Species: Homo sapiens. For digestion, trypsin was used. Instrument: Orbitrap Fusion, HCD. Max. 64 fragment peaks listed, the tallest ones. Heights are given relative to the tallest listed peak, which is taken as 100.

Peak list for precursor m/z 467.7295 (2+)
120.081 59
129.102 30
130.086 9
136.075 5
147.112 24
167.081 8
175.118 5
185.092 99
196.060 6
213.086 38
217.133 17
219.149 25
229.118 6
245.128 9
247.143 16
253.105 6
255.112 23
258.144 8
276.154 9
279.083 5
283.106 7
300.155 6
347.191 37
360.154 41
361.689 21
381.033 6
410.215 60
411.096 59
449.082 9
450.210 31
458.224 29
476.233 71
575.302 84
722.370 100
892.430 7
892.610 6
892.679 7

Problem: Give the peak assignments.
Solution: 120.081 Imm-F | 129.102 y1-H2O | 130.086 y1-NH3 | 147.112 y1 | 185.092 a2 | 213.086 b2 | 217.133 int(PF-CO) | 219.149 int(FV-CO) | 229.118 int(VE) | 245.128 int(PF) | 247.143 int(FV) | 258.144 y2-H2O | 276.154 y2 | 300.155 int(VEA) | 347.191 y3 | 360.154 b3 | 361.689 y6²⁺ | 410.215 y7²⁺ | 458.224 y4-H2O | 476.233 y4 | 575.302 y5 | 722.370 y6

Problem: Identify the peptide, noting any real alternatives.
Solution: DPFVEAEK
Assignment confidence: 99%